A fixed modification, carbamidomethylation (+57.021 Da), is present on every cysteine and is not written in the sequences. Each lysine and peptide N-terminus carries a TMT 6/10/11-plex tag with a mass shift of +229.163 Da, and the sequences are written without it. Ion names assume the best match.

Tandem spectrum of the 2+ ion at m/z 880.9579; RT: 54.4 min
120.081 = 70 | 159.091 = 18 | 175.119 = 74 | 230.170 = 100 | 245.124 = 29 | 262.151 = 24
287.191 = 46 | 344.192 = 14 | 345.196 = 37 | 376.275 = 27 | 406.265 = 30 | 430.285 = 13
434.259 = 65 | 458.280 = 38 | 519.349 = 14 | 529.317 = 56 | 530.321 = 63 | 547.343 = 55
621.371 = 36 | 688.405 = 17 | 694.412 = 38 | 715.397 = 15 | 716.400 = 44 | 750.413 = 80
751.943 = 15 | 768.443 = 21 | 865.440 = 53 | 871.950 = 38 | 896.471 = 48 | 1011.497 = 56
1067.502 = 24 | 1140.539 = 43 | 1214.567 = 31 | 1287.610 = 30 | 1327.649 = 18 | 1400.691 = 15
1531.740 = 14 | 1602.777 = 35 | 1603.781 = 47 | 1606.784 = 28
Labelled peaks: 175.119 = y1, 262.151 = y2, 621.371 = y5, 750.413 = y6, 865.440 = y7, 1067.502 = y9, 1214.567 = y10, 1327.649 = y11, 287.191 = b1, 434.259 = b2, 547.343 = b3, 694.412 = b4, 896.471 = b6, 1011.497 = b7, 1140.539 = b8, 1287.610 = b9, 1400.691 = b10, 245.124 = y2-NH3, 344.192 = y3-NH3, 406.265 = a2, 519.349 = a3, 871.950 = p-H2O^2+, 120.081 = imm(F), 230.170 = intact tag
Best candidate: GFLFSDDEFLVSR (99%)
PTMs: only the fixed ones
Elemental formula: C79[13C]4H122N17[15N]O24
Calculated monoisotopic mass: 1759.8984 Da
Bond coverage: 11 of 12
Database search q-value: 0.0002
Observed mass: 1759.901 Da
Residues whose order the peaks leave open: S5-D6

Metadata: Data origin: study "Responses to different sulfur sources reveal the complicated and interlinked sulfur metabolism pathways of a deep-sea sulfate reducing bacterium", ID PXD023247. The sample was taken from Oceanidesulfovibrio marinus. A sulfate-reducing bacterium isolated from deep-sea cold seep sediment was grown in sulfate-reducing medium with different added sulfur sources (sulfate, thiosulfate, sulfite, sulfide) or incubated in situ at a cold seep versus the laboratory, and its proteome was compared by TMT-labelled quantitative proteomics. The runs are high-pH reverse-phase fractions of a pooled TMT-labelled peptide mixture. The sample: run type: fraction series; strain: CS1; material: cells. Protease: trypsin. MS/MS on Q Exactive Plus, fragmentation by HCD.